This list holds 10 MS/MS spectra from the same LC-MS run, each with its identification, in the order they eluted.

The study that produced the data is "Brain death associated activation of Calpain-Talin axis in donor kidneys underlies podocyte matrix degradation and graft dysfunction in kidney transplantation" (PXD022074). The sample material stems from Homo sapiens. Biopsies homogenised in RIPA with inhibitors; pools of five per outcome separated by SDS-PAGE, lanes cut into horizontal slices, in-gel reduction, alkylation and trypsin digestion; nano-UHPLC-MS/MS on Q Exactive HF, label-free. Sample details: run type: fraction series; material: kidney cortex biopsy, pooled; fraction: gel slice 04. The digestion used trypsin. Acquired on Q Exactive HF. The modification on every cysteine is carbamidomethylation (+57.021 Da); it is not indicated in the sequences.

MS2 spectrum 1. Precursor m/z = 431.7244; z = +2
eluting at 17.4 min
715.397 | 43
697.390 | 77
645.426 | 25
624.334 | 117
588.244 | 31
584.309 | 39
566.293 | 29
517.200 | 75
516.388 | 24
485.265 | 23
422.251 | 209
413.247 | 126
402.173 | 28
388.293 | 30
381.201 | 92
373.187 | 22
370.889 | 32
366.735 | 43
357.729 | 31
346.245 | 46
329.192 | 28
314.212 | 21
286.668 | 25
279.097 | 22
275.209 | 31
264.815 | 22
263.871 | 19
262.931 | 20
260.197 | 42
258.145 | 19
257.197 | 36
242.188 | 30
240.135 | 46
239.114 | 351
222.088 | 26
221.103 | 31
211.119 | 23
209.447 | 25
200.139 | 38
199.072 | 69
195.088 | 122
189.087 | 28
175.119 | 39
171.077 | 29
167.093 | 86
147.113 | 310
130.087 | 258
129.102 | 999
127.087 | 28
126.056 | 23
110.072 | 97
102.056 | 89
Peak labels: [(147.113, "y(1)"), (275.209, "y(2)"), (346.245, "y(3)"), (624.334, "y(5)"), (381.201, "y(6)++"), (239.114, "b(2)"), (402.173, "b(3)"), (517.200, "b(4)"), (588.244, "b(5)"), (129.102, "y(1)-H2O"), (130.087, "y(1)-NH3"), (257.197, "y(2)-H2O"), (221.103, "b(2)-H2O"), (211.119, "a(2)"), (110.072, "imm. H")]
Leading candidate: THYDAKK [very high]

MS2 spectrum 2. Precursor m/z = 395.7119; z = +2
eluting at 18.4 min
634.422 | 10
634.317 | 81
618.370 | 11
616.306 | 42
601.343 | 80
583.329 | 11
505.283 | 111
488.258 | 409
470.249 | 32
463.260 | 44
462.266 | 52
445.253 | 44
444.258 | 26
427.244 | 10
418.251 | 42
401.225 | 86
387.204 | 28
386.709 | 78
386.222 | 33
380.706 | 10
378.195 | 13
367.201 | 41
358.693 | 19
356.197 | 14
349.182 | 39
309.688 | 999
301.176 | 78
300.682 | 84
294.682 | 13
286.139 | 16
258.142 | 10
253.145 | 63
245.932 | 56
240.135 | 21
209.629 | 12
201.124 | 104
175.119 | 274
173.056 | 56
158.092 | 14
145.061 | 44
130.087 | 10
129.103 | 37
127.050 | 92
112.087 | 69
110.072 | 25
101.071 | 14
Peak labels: [(175.119, "y(1)"), (418.251, "y(3)"), (505.283, "y(4)"), (253.145, "y(4)++"), (618.370, "y(5)"), (309.688, "y(5)++"), (367.201, "y(6)++"), (173.056, "b(2)"), (286.139, "b(3)"), (616.306, "b(6)"), (158.092, "y(1)-NH3"), (401.225, "y(3)-NH3"), (488.258, "y(4)-NH3"), (601.343, "y(5)-NH3"), (300.682, "y(5)-H2O++"), (301.176, "y(5)-NH3++"), (358.693, "y(6)-NH3++"), (145.061, "a(2)"), (258.142, "a(3)"), (386.709, "p-H2O++"), (201.124, "int IS"), (444.258, "int ISSR"), (112.087, "imm. R-NH3")]
Leading candidate: GDISSRR [very high]

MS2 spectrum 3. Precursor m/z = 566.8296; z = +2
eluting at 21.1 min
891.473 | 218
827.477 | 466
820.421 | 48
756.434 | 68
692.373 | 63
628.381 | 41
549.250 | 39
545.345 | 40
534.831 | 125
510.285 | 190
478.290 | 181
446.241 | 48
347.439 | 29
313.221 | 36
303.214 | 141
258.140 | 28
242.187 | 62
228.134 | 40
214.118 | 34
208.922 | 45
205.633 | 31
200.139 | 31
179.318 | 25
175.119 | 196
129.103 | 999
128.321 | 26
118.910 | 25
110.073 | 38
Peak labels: [(175.119, "y(1)"), (303.214, "y(2)"), (545.345, "y(4)"), (692.373, "y(5)"), (820.421, "y(6)"), (891.473, "y(7)"), (446.241, "y(7)++"), (510.285, "y(8)++"), (242.187, "b(2)"), (313.221, "b(3)"), (628.381, "y(5)-CH4SO"), (756.434, "y(6)-CH4SO"), (827.477, "y(7)-CH4SO"), (478.290, "y(8)-CH4SO++"), (534.831, "p-CH4SO++")]
Leading candidate: LKAQM[Oxidation]IEKR [very high]

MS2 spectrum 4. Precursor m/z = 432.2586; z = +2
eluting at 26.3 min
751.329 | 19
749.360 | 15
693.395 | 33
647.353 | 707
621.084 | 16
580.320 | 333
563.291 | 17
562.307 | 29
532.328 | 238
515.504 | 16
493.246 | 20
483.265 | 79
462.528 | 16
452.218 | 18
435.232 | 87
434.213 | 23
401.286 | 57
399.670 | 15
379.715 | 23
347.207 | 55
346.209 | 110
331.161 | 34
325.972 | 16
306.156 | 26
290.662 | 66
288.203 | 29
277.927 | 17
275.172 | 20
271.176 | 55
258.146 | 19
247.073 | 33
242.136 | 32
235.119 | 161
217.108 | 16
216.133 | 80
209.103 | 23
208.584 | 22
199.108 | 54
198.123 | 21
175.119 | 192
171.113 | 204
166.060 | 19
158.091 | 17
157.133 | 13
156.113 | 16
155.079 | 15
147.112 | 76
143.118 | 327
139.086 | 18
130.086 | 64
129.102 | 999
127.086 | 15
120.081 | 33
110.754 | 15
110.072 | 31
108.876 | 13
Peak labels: [(147.112, "y(1)"), (275.172, "y(2)"), (346.209, "y(3)"), (483.265, "y(4)"), (242.136, "y(4)++"), (580.320, "y(5)"), (290.662, "y(5)++"), (693.395, "y(6)"), (347.207, "y(6)++"), (171.113, "b(2)"), (129.102, "y(1)-H2O"), (130.086, "y(1)-NH3"), (258.146, "y(2)-NH3"), (563.291, "y(5)-NH3"), (143.118, "a(2)"), (306.156, "int PHA"), (434.213, "int PHAQ"), (110.072, "imm. H")]
Leading candidate: GLLPHAQK [very high]

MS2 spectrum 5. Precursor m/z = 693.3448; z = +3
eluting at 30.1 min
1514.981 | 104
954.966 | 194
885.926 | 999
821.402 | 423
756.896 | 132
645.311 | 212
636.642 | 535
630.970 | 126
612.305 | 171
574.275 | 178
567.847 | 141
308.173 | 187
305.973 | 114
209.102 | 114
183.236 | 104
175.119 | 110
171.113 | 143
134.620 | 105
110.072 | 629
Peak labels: [(175.119, "y(1)"), (574.275, "y(5)"), (645.311, "y(6)"), (756.896, "y(14)++"), (821.402, "y(15)++"), (885.926, "y(16)++"), (636.642, "y(17)+++"), (171.113, "b(2)"), (308.173, "b(3)"), (209.102, "int AH"), (110.072, "imm. H")]
Leading candidate: VAHEEERVGLNAQAACAPR [high]

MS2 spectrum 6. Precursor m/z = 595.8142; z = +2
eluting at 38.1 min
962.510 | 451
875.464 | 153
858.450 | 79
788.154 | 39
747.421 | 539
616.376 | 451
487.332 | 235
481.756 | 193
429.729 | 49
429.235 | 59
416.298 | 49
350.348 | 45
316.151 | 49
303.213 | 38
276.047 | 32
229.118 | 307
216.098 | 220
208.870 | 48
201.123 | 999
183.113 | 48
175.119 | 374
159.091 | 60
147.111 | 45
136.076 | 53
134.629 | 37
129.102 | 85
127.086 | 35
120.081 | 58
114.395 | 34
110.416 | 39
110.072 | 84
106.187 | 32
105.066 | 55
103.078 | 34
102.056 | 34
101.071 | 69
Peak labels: [(175.119, "y(1)"), (303.213, "y(2)"), (416.298, "y(3)"), (487.332, "y(4)"), (616.376, "y(5)"), (747.421, "y(6)"), (875.464, "y(7)"), (962.510, "y(8)"), (481.756, "y(8)++"), (229.118, "b(2)"), (316.151, "b(3)"), (858.450, "y(7)-NH3"), (429.235, "y(7)-H2O++"), (429.729, "y(7)-NH3++"), (201.123, "a(2)"), (216.098, "int SQ"), (101.071, "imm. Q"), (102.056, "imm. E")]
Leading candidate: DLSQMEALKR [very high]

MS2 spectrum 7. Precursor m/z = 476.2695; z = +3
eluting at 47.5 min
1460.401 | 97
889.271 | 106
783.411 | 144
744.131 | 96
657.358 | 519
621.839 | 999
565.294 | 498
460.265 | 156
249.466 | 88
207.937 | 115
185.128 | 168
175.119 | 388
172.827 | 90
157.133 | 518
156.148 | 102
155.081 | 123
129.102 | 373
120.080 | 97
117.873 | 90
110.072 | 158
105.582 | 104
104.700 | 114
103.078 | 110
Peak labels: [(175.119, "y(1)"), (460.265, "y(3)"), (565.294, "y(10)++"), (621.839, "y(11)++"), (657.358, "y(12)++"), (185.128, "b(2)"), (157.133, "a(2)")]
Leading candidate: LALGNGLRGDVWR [high]

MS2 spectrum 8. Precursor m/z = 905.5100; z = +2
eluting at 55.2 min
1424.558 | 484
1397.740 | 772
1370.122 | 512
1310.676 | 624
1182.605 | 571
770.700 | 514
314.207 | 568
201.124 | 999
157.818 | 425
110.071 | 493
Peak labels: [(1182.605, "y(9)"), (1397.740, "y(11)"), (201.124, "b(2)"), (314.207, "b(3)")]
Leading candidate: TVIVSKDEQYLFLVR [high]

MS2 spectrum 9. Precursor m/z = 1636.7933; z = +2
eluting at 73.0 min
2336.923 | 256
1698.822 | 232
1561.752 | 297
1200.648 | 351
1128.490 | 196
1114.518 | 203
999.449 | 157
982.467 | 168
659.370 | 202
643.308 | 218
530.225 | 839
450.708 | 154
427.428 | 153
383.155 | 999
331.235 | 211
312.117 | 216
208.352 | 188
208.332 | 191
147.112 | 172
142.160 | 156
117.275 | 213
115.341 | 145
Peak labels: [(147.112, "y(1)"), (331.235, "y(3)"), (659.370, "y(7)"), (1200.648, "y(12)"), (1561.752, "y(15)"), (1698.822, "y(16)"), (312.117, "b(3)"), (383.155, "b(4)"), (530.225, "b(5)"), (643.308, "b(6)"), (999.449, "b(9)"), (1128.490, "b(10)")]
Leading candidate: [Gln->pyro-Glu]-QAEAFLNNQEYVLAHTEMPTTLEGAEAAIK [high]

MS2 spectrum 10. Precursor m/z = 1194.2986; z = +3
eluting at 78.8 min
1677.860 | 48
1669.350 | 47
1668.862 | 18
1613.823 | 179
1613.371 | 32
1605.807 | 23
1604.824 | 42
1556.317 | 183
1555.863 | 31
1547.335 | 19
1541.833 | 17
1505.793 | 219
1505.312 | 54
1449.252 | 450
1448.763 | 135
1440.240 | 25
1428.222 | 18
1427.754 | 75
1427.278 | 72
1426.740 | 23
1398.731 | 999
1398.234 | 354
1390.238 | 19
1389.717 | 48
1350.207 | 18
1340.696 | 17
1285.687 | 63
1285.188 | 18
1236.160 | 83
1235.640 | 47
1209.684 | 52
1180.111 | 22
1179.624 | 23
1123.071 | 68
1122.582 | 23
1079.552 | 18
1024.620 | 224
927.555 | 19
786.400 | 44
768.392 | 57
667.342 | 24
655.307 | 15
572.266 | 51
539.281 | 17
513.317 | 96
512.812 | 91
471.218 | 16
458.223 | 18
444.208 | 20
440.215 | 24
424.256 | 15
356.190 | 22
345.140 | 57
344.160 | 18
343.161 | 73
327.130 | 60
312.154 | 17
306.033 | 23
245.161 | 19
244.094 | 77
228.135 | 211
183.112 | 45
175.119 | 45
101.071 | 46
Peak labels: [(175.119, "y(1)"), (927.555, "y(9)"), (1024.620, "y(10)"), (512.812, "y(10)++"), (1209.684, "y(12)"), (1427.754, "y(14)"), (1122.582, "y(21)++"), (1235.640, "y(23)++"), (1285.188, "y(24)++"), (1398.234, "y(26)++"), (1448.763, "y(27)++"), (1505.312, "y(28)++"), (1555.863, "y(29)++"), (1613.371, "y(30)++"), (228.135, "b(3)"), (356.190, "b(4)"), (471.218, "b(5)"), (572.266, "b(6)"), (786.400, "b(8)"), (1340.696, "y(25)-H2O++"), (1389.717, "y(26)-NH3++"), (1440.240, "y(27)-NH3++"), (1547.335, "y(29)-NH3++"), (1604.824, "y(30)-NH3++"), (1668.862, "y(31)-NH3++"), (667.342, "b(7)-H2O"), (768.392, "b(8)-H2O"), (101.071, "a(2)"), (327.130, "int QDT-H2O"), (343.161, "int VQD"), (345.140, "int QDT"), (444.208, "int VQDT"), (458.223, "int QDTL"), (513.317, "y(10)++ isotope"), (1398.731, "y(26)++ isotope"), (1669.350, "y(31)-NH3++ isotope")]
Leading candidate: GAVQDTLTPEVLLSAMREELSMGQPPASLGTLLR [high]